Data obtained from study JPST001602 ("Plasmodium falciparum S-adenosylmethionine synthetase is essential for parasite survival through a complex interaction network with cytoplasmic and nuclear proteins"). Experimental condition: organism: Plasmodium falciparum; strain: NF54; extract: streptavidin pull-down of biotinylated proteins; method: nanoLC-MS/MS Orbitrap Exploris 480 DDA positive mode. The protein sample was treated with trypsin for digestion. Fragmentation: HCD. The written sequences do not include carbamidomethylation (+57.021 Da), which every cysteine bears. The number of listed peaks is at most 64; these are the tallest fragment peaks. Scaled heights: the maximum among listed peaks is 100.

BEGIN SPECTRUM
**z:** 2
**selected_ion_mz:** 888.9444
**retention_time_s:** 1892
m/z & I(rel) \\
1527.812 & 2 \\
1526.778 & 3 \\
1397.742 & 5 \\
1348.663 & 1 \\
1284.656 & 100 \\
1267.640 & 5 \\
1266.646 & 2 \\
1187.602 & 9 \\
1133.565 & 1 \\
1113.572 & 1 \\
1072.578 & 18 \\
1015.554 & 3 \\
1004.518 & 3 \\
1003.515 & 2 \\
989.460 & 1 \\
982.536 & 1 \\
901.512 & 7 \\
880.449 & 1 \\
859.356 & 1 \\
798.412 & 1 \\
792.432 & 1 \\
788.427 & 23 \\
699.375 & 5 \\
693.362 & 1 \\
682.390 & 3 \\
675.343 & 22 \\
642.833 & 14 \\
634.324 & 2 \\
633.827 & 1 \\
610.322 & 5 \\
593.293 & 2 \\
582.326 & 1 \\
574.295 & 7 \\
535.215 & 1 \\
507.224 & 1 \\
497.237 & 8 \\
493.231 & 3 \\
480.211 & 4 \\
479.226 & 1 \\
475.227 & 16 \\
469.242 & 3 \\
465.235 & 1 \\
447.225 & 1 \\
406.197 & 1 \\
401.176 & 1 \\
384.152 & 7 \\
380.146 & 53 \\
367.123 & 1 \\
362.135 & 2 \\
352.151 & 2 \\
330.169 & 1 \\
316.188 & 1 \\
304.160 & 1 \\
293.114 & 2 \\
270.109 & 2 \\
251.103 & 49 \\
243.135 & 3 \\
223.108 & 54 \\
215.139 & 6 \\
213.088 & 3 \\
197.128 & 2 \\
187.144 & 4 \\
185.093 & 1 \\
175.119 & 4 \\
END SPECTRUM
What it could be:
1. SYELPDGNIITVGNER, probability 99%
Modified residues: none | Chemical formula: C76H121N21O28 | Calculated monoisotopic mass: 1775.8690 Da | Precursor error: +3.0 ppm | Cleavages seen: 13 of 15 | Neutral mass: 1775.874 Da | Order not shown by the fragments: S1-Y2, G13-N14
Peak annotations: y1 = 175.119, y2 = 304.160, y4 = 475.227, y5 = 574.295, y6 = 675.343, y7 = 788.427, y8 = 901.512, y9 = 1015.554, y10 = 1072.578, y11 = 1187.602, y12 = 1284.656, y12++ = 642.833, y13 = 1397.742, y13++ = 699.375, y14 = 1526.778, b2 = 251.103, b3 = 380.146, b4 = 493.231, b9 = 989.460, y3-NH3 = 401.176, y12-H2O = 1266.646, y12-NH3 = 1267.640, y12-H2O++ = 633.827, y12-NH3++ = 634.324, b3-H2O = 362.135, b8-NH3 = 859.356, a2 = 223.108, a3 = 352.151, a4 = 465.235, internal PD-CO = 185.093, internal IT-CO = 187.144, internal IT-H2O = 197.128, internal PD = 213.088, internal IT = 215.139, internal EL = 243.135, internal PDG = 270.109, internal YE = 293.114, internal PDGN = 384.152, internal YEL = 406.197, internal PDGNI = 497.237, internal PDGNII = 610.322